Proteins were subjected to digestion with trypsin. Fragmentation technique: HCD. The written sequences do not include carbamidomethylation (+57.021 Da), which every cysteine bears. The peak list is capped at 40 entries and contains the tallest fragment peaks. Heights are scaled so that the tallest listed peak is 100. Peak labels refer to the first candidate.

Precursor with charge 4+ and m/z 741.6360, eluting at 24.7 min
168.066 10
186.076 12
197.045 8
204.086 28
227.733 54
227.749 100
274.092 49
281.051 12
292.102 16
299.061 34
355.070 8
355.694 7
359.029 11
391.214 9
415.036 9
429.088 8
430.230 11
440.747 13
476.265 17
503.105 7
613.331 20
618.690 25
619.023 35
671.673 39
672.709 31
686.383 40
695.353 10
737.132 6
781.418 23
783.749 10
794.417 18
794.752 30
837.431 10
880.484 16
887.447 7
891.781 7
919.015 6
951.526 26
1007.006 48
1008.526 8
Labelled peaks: y4 = 430.230 | y9 = 887.447 | y21++ = 1007.006 | y21+++ = 671.673 | y22+++ = 695.353 | b7 = 613.331 | b8++ = 355.694 | b9 = 781.418 | b9++ = 391.214 | b10 = 880.484 | b10++ = 440.747 | b11 = 951.526 | b11++ = 476.265 | p-H2O++++ = 737.132
What it could be:
  KAEAAAAPAVAPGPAQPGHVSPTPATTSPGEK	possible, 60%
  something else	possible, 40%
Measured neutral mass: 2962.515 Da